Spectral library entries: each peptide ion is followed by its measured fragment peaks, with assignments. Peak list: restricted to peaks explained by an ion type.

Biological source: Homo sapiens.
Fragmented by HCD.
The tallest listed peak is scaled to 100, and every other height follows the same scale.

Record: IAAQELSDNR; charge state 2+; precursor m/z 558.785
157.133 = 22 a2, 175.119 = 61 y1, 185.128 = 54 b2, 289.162 = 70 y2
491.218 = 70 y4, 604.309 = 72 y5, 733.350 = 100 y6, 861.408 = 23 y7
932.445 = 58 y8, 1003.482 = 37 y9
Probability correct: 99%

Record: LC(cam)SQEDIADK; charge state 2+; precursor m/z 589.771
84.081 = 6 imm K-NH3, 86.097 = 100 imm L/I, 102.055 = 10 imm E, 129.102 = 19 y1-H2O
130.086 = 7 y1-NH3, 133.043 = 11 imm C(cam), 147.113 = 15 y1, 187.071 = 6 AD internal
216.098 = 9 SQ internal, 246.127 = 23 a2, 262.139 = 16 y2, 274.123 = 41 b2
333.176 = 27 y3, 446.260 = 14 y4, 460.166 = 13 SQED internal, 524.223 = 7 y9-H2O 2+
533.225 = 15 y9 2+, 561.287 = 14 y5, 690.328 = 17 y6, 801.356 = 9 y7-NH3
818.390 = 11 y7, 905.421 = 94 y8, 1065.449 = 19 y9
Probability correct: 99%